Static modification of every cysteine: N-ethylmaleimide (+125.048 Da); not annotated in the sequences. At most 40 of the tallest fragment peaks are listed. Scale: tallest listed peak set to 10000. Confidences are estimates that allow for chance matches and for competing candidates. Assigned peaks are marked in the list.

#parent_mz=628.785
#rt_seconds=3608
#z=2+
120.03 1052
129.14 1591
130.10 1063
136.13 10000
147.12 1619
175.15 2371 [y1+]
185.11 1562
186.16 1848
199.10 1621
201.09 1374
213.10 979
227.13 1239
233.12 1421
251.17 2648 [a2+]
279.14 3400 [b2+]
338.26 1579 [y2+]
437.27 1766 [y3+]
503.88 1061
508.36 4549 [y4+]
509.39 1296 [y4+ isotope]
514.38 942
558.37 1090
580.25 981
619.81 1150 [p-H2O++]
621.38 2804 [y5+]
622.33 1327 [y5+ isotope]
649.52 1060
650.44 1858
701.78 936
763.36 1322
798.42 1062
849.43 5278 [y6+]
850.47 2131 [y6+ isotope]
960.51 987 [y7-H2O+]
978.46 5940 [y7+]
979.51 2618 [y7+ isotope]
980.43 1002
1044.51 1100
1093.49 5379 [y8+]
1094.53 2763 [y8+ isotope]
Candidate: YDECLAVYR (99%)
Formula: C56H81N13O18S | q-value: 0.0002 | Precursor neutral mass: 1255.555 Da | Order not fixed by the main ion series: none

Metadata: The study covers Homo sapiens and Mus musculus. Sample conditions: extract: in-gel tryptic digest. Proteins were digested with trypsin. Acquired on Orbitrap Fusion Lumos with HCD. Fragment m/z values are accurate only to about 0.5.